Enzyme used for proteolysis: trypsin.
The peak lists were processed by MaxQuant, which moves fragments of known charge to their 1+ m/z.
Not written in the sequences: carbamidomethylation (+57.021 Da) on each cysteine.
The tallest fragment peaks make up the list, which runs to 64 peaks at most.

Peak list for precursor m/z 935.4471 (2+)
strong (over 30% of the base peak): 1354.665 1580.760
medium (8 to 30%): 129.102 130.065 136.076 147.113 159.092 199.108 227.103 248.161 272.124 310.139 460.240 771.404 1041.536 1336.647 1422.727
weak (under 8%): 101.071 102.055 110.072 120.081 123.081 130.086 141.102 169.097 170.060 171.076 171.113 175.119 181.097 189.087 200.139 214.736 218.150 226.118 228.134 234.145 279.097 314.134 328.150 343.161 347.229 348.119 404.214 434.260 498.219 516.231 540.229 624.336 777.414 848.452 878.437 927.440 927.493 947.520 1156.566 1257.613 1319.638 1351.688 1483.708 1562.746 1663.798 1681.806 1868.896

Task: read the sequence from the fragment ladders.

The precursor ion (m/z 935.4471, charge 2+) has a neutral mass of 1868.880 Da.

From a start of water plus a proton (19.018), the y ions read from the C-terminal end:
y1 147.113: +128.095 = K
y2 248.161: +101.048 = T
y3 347.229: +99.068 = V
y4 434.260: +87.031 = S
y5 624.336: +190.076 = W(+3.99)
y6 771.404: +147.068 = F
y 927.493: +156.089 = maybe R, or G + V; order not shown
y 1041.536: +114.043 = N
y 1156.566: +115.030 = D
y 1257.613: +101.047 = T
y 1354.665: +97.052 = P
y 1483.708: +129.043 = E
y 1580.760: +97.052 = P
y 1681.806: +101.046 = T
Last y -> MH+ (whole peptide): 188.08 = maybe G + M, or S + T; order not shown

The b ladder begins at 1.007 (a proton) and is read from the N-terminus:
b2 189.087: +188.080 = maybe G + M, or S + T; order not shown
b 516.231: +327.144 = a gap, not read here

Sequence with mass gaps: [188.080]TPEPTDN[156.089]FW(kyn)SVTK.

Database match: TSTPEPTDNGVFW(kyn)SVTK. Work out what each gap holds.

Gap 188.080 -> TS (188.080)
Gap 156.089 -> GV (156.090)
Peptide mass: 1868.879 Da (calculated).

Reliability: 90%
Peak labels:
- 147.113: y1
- 248.161: y2
- 347.229: y3
- 434.260: y4
- 624.336: y5
- 771.404: y6
- 927.493: y8
- 1041.536: y9
- 1156.566: y10
- 1257.613: y11
- 1354.665: y12
- 1483.708: y13
- 1580.760: y14
- 1681.806: y15
- 189.087: b2
- 516.231: b5
- 129.102: y1-18
- 130.086: y1-17
- 1336.647: y12-18
- 1562.746: y14-18
- 1663.798: y15-18
- 171.076: b2-18
- 272.124: b3-18
- 498.219: b5-18
- 171.113: internal TP-28
- 181.097: internal TP-18
- 199.108: internal TP
- 227.103: internal PE
- 310.139: internal TPE-18
- 314.134: internal PTD
- 328.150: internal TPE
- 540.229: internal PEPTD
- 102.055: E immonium
- 120.081: F immonium
- 159.092: W immonium